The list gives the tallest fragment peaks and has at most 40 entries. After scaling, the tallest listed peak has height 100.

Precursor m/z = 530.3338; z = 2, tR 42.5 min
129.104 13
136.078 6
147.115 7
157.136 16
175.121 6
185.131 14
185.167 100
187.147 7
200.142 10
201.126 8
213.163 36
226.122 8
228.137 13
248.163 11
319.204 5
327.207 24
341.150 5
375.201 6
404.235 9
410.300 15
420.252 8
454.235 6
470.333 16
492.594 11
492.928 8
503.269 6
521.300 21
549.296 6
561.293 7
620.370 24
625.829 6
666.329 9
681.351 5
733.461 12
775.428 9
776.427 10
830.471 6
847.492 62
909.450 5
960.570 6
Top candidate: VINLVTTATK - firm
Modified residues: none; Molecular formula: C47H86N12O15; Monoisotopic mass: 1058.6336 Da; Share of listed intensity explained: 64%; Bond coverage: 8 of 9
Fragment assignments:
- 147.115: y1 +K
- 248.163: y2 +T
- 319.204: y3 +A
- 420.252: y4 +T
- 521.300: y5 +T
- 620.370: y6 +V
- 733.461: y7 +L
- 847.492: y8 +N
- 213.163: b2 +VI
- 327.207: b3 +N
- 129.104: y1-H2O
- 830.471: y8-NH3
- 185.167: a2
- 200.142: internal IN-CO
- 201.126: internal VT
- 228.137: internal IN
Apparently also in the isolation window: LPQDIIDKYQAER/3 at m/z 530.29, with y1 175.121, y3 375.201, b4 454.235, y5 666.329, y7 909.450

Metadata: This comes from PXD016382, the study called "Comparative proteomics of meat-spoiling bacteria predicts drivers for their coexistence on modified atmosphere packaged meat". Experimental condition: material: bacterial cells; medium: meat simulation medium; time: exponential growth phase. Proteolysis was carried out with trypsin. Precursors were fragmented using HCD; instrument: Q Exactive HF-X.